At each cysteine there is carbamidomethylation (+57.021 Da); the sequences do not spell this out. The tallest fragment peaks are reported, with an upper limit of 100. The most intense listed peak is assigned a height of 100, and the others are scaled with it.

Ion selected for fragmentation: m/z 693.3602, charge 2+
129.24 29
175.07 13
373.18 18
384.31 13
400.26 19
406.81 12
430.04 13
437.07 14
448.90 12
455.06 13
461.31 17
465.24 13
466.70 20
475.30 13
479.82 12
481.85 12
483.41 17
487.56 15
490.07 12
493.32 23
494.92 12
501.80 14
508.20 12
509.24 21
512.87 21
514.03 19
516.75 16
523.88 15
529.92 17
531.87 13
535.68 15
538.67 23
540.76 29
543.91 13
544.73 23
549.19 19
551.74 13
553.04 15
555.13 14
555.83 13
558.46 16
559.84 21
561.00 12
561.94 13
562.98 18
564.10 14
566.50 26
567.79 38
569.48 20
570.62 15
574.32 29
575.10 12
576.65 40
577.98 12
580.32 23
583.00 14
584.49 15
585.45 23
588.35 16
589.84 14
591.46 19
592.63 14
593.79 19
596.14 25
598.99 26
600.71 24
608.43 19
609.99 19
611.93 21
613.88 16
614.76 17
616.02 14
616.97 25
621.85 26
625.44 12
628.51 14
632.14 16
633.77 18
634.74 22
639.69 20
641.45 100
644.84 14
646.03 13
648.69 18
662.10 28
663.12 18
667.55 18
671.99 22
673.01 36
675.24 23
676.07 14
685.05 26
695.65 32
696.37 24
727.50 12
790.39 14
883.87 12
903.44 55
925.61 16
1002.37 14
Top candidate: VQRVPDTETQGR
Confidence: almost certain
Modifications: none
Calculated monoisotopic mass: 1384.7059 Da
Precursor error: -0.0 ppm
Protein's organism: Methylorubrum extorquens
Neutral mass: 1384.706 Da
Annotated peaks: {"903.44": "y8", "695.65": "b6", "580.32": "b5", "483.41": "b4", "461.31": "y4", "925.61": "b8", "1002.37": "y9", "465.24": "b4-H2O", "384.31": "b3", "175.07": "y1"}

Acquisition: Sample organism: Methylorubrum extorquens PA1. Recorded for this sample: strain: PA1; material: bacterial cells. Proteolytic enzyme: trypsin. Recorded with HCD fragmentation (instrument: Orbitrap Fusion). The fragment scans are low resolution (about ±0.5 m/z).